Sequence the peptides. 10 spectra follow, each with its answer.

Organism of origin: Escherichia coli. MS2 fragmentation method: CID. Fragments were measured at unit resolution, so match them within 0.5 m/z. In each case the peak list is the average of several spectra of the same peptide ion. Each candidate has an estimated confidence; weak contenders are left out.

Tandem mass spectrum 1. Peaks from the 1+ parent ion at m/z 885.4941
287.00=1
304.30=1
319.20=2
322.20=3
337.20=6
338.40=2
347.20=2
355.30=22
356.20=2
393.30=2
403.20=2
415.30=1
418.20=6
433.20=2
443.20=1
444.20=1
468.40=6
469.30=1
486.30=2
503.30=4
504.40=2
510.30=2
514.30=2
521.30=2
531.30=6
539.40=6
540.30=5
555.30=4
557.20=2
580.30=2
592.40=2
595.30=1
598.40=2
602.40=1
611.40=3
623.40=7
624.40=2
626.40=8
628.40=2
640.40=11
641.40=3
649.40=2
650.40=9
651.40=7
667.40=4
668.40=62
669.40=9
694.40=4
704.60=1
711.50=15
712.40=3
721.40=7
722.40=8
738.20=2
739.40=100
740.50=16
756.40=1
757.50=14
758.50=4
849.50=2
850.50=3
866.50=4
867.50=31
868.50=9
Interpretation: FAQAIHAK
Probability correct: 99%
Peak identities: {"a3": 319.20, "y3": 355.30, "y3+i": 356.20, "a6": 640.40, "b6-H2O": 650.40, "b6": 668.40, "b6+i": 669.40, "a7": 711.50, "b7": 739.40, "b7+i": 740.50, "precursor-H2O": 867.50}

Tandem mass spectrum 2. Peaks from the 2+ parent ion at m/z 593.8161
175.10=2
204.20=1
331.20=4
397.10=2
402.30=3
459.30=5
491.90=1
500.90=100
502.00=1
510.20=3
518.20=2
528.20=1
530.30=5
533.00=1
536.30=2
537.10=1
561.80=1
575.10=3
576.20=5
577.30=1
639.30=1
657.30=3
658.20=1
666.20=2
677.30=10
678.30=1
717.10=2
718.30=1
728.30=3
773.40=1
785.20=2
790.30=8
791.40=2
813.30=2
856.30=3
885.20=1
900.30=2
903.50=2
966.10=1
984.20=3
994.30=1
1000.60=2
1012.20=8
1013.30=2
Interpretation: DAPIIM(ox)AGAGVR
Probability correct: 99%
Peak identities: {"y3": 331.20, "y4": 402.30, "y5": 459.30, "y10^2": 500.90, "b5": 510.20, "y6": 530.30, "y11^2": 536.30, "b6": 657.30, "b6+i": 658.20, "y7": 677.30, "y7+i": 678.30, "b7": 728.30, "y8": 790.30, "y8+i": 791.40, "b9": 856.30}

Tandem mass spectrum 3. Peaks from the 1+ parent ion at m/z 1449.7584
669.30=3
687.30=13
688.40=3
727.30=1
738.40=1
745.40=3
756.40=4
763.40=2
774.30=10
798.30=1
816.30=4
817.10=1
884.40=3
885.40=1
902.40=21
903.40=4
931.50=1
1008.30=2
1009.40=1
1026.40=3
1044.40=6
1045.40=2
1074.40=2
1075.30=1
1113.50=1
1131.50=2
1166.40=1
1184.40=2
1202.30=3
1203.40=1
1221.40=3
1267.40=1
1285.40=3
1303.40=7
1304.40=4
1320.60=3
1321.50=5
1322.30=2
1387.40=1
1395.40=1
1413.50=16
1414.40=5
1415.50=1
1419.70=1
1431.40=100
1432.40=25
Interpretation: EVFGDKSPAISATK
Probability correct: 99%
Peak identities: {"y7": 687.30, "y7+i": 688.40, "y8": 774.30, "y9": 902.40, "y9+i": 903.40, "b10-H2O": 1026.40, "b10": 1044.40, "b10+i": 1045.40, "y13": 1320.60}

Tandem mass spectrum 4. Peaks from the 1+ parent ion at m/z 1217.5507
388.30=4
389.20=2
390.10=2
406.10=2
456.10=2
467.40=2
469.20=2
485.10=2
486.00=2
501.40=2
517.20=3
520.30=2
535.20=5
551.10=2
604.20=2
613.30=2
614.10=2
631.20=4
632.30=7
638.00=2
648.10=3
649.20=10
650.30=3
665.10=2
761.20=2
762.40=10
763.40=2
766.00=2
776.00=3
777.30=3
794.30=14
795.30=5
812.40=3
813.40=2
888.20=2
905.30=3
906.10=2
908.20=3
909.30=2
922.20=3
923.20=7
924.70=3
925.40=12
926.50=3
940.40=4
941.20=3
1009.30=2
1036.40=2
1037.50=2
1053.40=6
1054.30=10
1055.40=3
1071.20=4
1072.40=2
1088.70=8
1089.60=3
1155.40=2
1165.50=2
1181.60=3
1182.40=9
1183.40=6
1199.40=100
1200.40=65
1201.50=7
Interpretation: EYYLNEQMK
Probability correct: 99%
Peak identities: {"y5": 649.20, "y5+i": 650.30, "y6": 762.40, "y6+i": 763.40, "b6-H2O": 794.30, "b6-H2O+i": 795.30, "y7": 925.40, "y7+i": 926.50, "y8": 1088.70, "y8+i": 1089.60, "precursor-H2O": 1199.40}

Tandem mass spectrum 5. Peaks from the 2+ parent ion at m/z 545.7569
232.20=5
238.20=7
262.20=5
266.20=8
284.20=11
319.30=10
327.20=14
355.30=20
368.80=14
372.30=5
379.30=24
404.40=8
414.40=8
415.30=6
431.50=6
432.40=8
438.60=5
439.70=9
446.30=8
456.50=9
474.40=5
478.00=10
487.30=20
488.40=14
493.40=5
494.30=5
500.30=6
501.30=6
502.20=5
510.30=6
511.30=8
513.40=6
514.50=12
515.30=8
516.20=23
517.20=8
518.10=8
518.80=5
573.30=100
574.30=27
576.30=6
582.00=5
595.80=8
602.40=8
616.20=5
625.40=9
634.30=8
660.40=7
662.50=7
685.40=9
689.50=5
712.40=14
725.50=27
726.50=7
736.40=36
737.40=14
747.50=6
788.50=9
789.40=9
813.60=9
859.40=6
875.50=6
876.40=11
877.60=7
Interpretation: E(pyro)TAAYGHFGR
Probability correct: 99%
Peak identities: {"y2": 232.20, "b3-H2O": 266.20, "b3": 284.20, "a4": 327.20, "b4": 355.30, "y6^2": 368.80, "y3": 379.30, "y7^2": 404.40, "b5-H2O": 500.30, "y4": 516.20, "y4+i": 517.20, "y5": 573.30, "y5+i": 574.30, "b7": 712.40, "y6": 736.40, "y6+i": 737.40, "b8": 859.40}

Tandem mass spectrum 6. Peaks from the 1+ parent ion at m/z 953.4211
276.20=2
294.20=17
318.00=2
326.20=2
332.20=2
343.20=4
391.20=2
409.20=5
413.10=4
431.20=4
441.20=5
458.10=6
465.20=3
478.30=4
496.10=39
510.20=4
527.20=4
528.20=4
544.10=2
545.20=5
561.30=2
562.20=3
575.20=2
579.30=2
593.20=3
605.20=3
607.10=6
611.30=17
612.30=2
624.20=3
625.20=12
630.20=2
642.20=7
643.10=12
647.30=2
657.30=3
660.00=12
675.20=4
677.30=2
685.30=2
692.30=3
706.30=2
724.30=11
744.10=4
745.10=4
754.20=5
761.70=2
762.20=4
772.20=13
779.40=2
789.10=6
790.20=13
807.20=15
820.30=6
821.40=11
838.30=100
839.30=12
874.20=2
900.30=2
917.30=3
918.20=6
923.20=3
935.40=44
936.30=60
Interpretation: DNLDSDFK
Probability correct: 99%
Peak identities: {"y2": 294.20, "y4": 496.10, "y5": 611.30, "y5+i": 612.30, "b6": 660.00, "y6": 724.30, "b7": 807.20, "y7-NH3": 821.40, "y7": 838.30, "y7+i": 839.30, "precursor-H2O": 935.40, "precursor-NH3": 936.30}

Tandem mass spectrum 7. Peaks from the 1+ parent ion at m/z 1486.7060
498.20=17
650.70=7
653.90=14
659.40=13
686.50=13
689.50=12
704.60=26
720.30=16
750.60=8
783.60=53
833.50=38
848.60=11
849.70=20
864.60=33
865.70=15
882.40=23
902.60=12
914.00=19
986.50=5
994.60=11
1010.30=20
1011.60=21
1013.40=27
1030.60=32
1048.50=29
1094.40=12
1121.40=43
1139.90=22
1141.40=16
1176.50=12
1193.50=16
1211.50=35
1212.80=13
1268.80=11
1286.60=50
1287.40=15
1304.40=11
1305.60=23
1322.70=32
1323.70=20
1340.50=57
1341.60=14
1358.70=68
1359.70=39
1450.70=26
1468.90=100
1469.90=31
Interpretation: AEFEKVESQYEK
Probability correct: 99%
Peak identities: {"b6-H2O": 686.50, "y6": 783.60, "b7": 833.50, "y7": 882.40, "b8-H2O": 902.60, "b9-H2O": 1030.60, "b9": 1048.50, "y9-H2O": 1121.40, "b10-H2O": 1193.50, "b10": 1211.50, "y10": 1286.60, "y10+i": 1287.40, "b11-H2O": 1322.70, "b11-H2O+i": 1323.70, "b11": 1340.50, "b11+i": 1341.60}

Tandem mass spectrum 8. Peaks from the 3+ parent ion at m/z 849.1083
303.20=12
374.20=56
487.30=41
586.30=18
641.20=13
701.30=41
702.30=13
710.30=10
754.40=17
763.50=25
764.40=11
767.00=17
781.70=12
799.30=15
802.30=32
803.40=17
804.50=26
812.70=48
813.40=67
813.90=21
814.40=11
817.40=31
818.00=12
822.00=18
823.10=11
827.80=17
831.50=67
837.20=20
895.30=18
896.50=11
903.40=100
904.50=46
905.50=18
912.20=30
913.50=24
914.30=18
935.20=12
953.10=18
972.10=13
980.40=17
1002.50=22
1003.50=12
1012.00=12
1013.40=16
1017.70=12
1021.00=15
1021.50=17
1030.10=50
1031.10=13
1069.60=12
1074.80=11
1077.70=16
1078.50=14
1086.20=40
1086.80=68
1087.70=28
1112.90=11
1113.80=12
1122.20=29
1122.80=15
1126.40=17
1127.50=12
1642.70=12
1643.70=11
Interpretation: AVNLNEGTLTLNDSTVTTDVIAQR
Probability correct: 99%
Peak identities: {"y2": 303.20, "y3": 374.20, "y4": 487.30, "y5": 586.30, "b6": 641.20, "y6": 701.30, "y6+i": 702.30, "y13^2": 710.30, "b15-H2O^2": 763.50, "y14^2": 767.00, "b8": 799.30, "y7": 802.30, "y7+i": 803.40, "b16-H2O^2": 812.70, "y15^2": 817.40, "b16^2": 822.00, "b9-NH3": 895.30, "y8": 903.40, "y8+i": 904.50, "y18^2": 953.10, "b19^2": 980.40, "y9": 1002.50, "y9+i": 1003.50, "b10": 1013.40, "y19^2": 1017.70, "b20-H2O^2": 1021.00, "b20^2": 1030.10, "y20^2": 1074.80, "b21-H2O^2": 1077.70, "b21^2": 1086.80, "b22^2 or y21-H2O^2": 1122.20, "b11": 1126.40, "b11+i": 1127.50, "b16": 1642.70, "b16+i": 1643.70}

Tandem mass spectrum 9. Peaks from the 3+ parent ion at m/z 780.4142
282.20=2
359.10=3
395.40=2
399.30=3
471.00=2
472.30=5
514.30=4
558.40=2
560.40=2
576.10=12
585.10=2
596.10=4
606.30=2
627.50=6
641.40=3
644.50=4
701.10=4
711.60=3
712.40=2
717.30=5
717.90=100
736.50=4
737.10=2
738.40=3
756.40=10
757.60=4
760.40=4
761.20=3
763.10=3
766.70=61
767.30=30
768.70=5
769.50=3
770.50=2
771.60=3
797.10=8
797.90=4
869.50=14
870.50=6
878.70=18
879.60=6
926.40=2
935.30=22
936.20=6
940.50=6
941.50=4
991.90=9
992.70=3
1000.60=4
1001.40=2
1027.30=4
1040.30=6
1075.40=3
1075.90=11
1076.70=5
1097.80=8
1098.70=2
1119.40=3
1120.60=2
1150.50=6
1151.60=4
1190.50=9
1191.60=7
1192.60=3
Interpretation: (ac)-FPAIIYGGKEAPLAIELDHDK
Probability correct: 99%
Peak identities: {"y3": 399.30, "y4": 514.30, "y10^2": 576.10, "y6-H2O": 738.40, "y6": 756.40, "y6+i": 757.60, "y15^2": 797.10, "y7": 869.50, "y7+i": 870.50, "y16^2": 878.70, "y17^2": 935.30, "y8": 940.50, "y8+i": 941.50, "y18^2": 991.90, "y20^2": 1075.90}

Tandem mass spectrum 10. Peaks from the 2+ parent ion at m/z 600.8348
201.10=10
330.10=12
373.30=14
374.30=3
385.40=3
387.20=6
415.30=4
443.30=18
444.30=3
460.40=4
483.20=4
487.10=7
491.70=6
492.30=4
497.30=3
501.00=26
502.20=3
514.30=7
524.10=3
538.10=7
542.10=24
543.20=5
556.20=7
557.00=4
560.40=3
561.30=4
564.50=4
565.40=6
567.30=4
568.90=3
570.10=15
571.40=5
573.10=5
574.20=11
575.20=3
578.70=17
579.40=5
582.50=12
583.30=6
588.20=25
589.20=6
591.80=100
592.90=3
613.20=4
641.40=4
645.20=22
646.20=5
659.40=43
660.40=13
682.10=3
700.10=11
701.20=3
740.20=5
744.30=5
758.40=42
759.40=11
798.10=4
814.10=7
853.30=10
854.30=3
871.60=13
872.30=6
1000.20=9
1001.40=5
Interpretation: EAELVWVLNK
Probability correct: 95%
Peak identities: {"b2": 201.10, "b3": 330.10, "a4": 415.30, "b4": 443.30, "b4+i": 444.30, "y8^2": 501.00, "a5": 514.30, "b5": 542.10, "b5+i": 543.20, "precursor-H2O^2": 591.80, "y5": 659.40, "y5+i": 660.40, "y6": 758.40, "y6+i": 759.40, "y7": 871.60}